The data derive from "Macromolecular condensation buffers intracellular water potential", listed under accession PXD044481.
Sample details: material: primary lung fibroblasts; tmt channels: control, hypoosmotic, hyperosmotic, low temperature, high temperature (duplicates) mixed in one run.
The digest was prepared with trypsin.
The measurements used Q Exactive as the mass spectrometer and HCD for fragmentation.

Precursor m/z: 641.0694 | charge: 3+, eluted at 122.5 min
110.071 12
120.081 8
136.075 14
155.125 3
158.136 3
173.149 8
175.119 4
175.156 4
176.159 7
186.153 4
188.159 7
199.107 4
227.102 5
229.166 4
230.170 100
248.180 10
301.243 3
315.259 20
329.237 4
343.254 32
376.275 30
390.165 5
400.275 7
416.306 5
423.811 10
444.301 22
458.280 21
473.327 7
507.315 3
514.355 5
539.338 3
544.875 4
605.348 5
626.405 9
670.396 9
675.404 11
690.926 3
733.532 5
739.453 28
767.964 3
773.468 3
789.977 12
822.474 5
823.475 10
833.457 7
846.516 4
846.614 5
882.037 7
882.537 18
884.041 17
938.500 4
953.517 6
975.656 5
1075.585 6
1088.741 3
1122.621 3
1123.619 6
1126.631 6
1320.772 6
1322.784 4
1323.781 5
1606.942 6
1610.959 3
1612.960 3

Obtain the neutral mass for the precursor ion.
1920.186 Da, obtained as 3 × (m/z − 1.00728).

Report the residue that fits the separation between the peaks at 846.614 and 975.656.
The residue mass of glutamate (E) is 129.043, which matches the gap of 129.042.

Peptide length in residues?
The peptide is 10 residues long.

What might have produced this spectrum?
[TMT6plex]-LTPEYLELK[TMT6plex]K[TMT6plex] - 99%

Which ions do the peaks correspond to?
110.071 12 none
120.081 8 none
136.075 14 imm(Y)
155.125 3 none
158.136 3 none
173.149 8 none
175.119 4 none
175.156 4 none
176.159 7 none
186.153 4 none
188.159 7 none
199.107 4 none
227.102 5 none
229.166 4 none
230.170 100 intact tag
248.180 10 none
301.243 3 none
315.259 20 a1
329.237 4 none
343.254 32 b1
376.275 30 y1
390.165 5 PEY internal
400.275 7 none
416.306 5 a2
423.811 10 y3++
444.301 22 b2
458.280 21 none
473.327 7 none
507.315 3 none
514.355 5 none
539.338 3 none
544.875 4 y5++
605.348 5 none
626.405 9 y6++
670.396 9 b4
675.404 11 none
690.926 3 y7++
733.532 5 y2
739.453 28 y8++
767.964 3 none
773.468 3 b9++
789.977 12 y9++
822.474 5 none
823.475 10 none
833.457 7 b5
846.516 4 none
846.614 5 y3
882.037 7 none
882.537 18 none
884.041 17 none
938.500 4 none
953.517 6 none
975.656 5 y4
1075.585 6 b7
1088.741 3 y5
1122.621 3 none
1123.619 6 none
1126.631 6 none
1320.772 6 none
1322.784 4 none
1323.781 5 none
1606.942 6 none
1610.959 3 none
1612.960 3 none